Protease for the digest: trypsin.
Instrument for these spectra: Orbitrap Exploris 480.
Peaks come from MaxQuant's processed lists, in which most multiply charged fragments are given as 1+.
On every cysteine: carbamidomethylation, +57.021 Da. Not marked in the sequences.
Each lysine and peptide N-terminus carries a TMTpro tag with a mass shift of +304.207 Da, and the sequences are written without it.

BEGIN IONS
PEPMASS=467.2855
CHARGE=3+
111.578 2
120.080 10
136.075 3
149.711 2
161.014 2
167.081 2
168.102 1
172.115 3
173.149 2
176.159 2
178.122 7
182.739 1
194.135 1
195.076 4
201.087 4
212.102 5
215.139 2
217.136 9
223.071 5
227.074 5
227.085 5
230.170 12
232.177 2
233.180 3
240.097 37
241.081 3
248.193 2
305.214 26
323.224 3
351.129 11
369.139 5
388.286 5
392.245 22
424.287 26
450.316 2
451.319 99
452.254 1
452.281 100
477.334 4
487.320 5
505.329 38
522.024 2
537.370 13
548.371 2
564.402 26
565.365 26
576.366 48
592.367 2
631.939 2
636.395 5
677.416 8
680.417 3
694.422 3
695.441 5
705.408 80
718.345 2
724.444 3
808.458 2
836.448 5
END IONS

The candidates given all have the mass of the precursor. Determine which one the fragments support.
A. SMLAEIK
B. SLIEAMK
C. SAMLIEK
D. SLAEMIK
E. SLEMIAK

Choice D, SLAEMIK. b and y ions that find a matching peak: 4 for A, 3 for B, 2 for C, 8 for D and 3 for E.

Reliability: firm
Ions assigned:
int. AE: 201.087
tag ion: 305.214
b1: 392.245
y1: 451.319
a2: 477.334
b2-H2O: 487.320
b2: 505.329
a3: 548.371
y2: 564.402
b3: 576.366
a4: 677.416
y3: 695.441
b4: 705.408
a5: 808.458
b5: 836.448